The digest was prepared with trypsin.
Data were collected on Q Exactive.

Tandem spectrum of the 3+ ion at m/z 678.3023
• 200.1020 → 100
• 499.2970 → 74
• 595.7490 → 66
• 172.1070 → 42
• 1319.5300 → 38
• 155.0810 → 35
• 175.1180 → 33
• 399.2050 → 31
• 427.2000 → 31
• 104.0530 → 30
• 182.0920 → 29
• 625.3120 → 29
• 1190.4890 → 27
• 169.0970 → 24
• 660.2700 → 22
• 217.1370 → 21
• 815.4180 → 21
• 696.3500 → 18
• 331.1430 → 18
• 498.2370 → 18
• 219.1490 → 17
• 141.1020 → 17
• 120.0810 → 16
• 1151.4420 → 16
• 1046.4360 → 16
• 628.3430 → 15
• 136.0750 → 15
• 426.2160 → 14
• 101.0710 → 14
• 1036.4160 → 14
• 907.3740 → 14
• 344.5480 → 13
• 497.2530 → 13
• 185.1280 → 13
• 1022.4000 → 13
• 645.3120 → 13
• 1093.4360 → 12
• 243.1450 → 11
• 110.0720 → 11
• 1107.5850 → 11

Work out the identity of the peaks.
y1 +R 175.12
y4 +PQV 499.30
y5 +E 628.34
y6 +C[Glutathione] 1036.42
y7 +D 1151.44
y9 +PA 1319.53
y9^2 660.27
b2 +QA 200.10
b3 +M 331.14
b2-H2O 182.09
b4-H2O 426.22
b4-NH3 427.20
b5-H2O 497.25
b5-NH3 498.24
b7-H2O 625.31
b8-H2O 696.35
a1 101.07
a2 172.11
int. AP-CO 141.10
int. AP 169.10
int. IA 185.13
imm M 104.05

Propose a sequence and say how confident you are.
QAMIAAGAPADC[Glutathione]EPQVR (good, 90%)